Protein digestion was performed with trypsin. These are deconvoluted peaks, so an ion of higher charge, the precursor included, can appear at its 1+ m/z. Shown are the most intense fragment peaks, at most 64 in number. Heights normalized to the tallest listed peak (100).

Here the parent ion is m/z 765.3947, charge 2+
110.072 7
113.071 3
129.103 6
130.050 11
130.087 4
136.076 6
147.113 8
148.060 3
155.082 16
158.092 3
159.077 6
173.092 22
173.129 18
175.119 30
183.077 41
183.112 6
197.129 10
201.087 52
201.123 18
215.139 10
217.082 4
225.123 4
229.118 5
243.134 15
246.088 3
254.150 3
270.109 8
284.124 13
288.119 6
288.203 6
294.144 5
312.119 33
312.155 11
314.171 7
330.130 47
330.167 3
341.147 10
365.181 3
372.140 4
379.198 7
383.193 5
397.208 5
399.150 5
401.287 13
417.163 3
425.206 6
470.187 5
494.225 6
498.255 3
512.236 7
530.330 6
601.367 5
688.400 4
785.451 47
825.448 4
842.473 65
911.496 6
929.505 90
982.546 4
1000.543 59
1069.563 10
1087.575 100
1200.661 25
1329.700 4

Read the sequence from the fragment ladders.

Neutral precursor mass: 1528.775 Da, from m/z 765.3947 at charge 2+.

Starting from water plus a proton (19.018), the y series reads from the C-terminus:
y1 175.119: +156.101 = R
y2 288.203: +113.084 = L/I
y3 401.287: +113.084 = L/I
y4 530.330: +129.043 = E
y5 601.367: +71.037 = A
y6 688.400: +87.033 = S
y7 785.451: +97.051 = P
y8 842.473: +57.022 = G
y9 929.505: +87.032 = S
y10 1000.543: +71.038 = A
y11 1087.575: +87.032 = S
y12 1200.661: +113.086 = L/I
y13 1329.700: +129.039 = E
Interval from the last y ion to the full peptide (MH+): 200.08 = a gap consistent with A + E

b ladder, starting at 1.007 for a proton, read from the N-terminus:
b2 201.087: +200.080 = a gap consistent with A + E
b3 330.130: +129.043 = E

So far the sequence reads <gap 200.080>ELSASGPSAELLR, with masses in place of the unread parts. L = Leu or Ile.

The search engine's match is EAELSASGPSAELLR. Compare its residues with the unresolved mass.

200.080: EA, 200.080 by calculation
Its calculated mass is 1528.773 Da, and the precursor gives 1528.775.

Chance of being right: 99%
Ion assignments:
  155.08 int GP
  158.09 y1-NH3
  159.08 int SA
  173.09 a2
  173.13 int LS-CO
  175.12 y1
  183.08 b2-H2O
  183.11 int LS-H2O
  201.09 b2
  201.12 int LS
  215.14 int EL-CO
  225.12 int EL-H2O
  243.13 int EL
  270.11 int SAE-H2O
  288.12 int SAE
  288.20 y2
  312.12 b3-H2O
  312.16 int ELS-H2O
  314.17 int AEL
  330.13 b3
  330.17 int ELS
  401.29 y3
  425.21 b4-H2O
  498.26 int PSAEL
  512.24 b5-H2O
  530.33 y4
  601.37 y5
  688.40 y6
  785.45 y7
  825.45 y8-NH3
  842.47 y8
  911.50 y9-H2O
  929.51 y9
  1000.54 y10
  1069.56 y11-H2O
  1087.58 y11
  1200.66 y12
  1329.70 y13